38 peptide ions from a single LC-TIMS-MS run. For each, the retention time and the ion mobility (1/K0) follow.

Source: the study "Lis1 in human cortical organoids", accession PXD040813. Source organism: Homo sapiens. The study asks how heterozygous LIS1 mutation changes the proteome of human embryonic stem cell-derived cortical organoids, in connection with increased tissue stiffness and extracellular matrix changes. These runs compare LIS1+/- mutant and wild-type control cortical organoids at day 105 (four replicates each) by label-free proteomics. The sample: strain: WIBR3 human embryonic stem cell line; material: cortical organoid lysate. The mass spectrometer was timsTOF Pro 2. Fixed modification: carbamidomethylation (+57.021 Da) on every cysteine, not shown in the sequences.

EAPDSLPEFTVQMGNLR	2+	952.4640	67.0	1.082
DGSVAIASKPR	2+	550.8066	10.2	0.883
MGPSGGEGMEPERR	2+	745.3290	13.5	0.934
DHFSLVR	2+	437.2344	22.2	0.773
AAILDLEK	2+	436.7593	37.5	0.776
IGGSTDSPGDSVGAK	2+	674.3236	14.7	0.909
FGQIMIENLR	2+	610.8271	54.0	0.902
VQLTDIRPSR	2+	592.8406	25.8	0.893
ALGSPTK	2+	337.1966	5.0	0.693
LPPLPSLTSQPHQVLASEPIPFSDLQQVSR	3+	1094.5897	83.5	1.033
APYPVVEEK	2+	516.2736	23.2	0.832
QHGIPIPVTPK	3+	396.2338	32.9	0.695
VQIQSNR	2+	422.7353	4.7	0.734
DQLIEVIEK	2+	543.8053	50.0	0.833
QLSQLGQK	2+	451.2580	10.1	0.778
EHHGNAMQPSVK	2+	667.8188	6.4	0.909
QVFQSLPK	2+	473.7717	29.2	0.817
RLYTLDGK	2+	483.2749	15.5	0.810
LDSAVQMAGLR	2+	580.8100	40.4	0.864
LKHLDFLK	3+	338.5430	34.9	0.697
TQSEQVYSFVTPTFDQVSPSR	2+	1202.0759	63.7	1.205
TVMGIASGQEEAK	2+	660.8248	14.2	0.892
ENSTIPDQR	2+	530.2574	9.8	0.806
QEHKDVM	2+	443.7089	0.1	0.750
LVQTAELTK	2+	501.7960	20.8	0.803
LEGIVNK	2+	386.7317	14.4	0.711
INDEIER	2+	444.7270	12.2	0.745
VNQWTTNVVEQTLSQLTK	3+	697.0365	85.7	0.892
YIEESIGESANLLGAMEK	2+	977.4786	66.5	1.117
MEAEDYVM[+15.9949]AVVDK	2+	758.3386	54.4	0.981
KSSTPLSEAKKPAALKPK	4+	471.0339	17.0	0.773
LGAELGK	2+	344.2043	12.8	0.674
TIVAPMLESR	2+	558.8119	43.6	0.845
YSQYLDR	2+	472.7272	16.3	0.793
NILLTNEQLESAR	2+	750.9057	45.8	0.967
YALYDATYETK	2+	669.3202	35.3	0.926
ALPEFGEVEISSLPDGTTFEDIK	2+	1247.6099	82.2	1.228
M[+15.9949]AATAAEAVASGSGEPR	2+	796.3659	20.6	1.042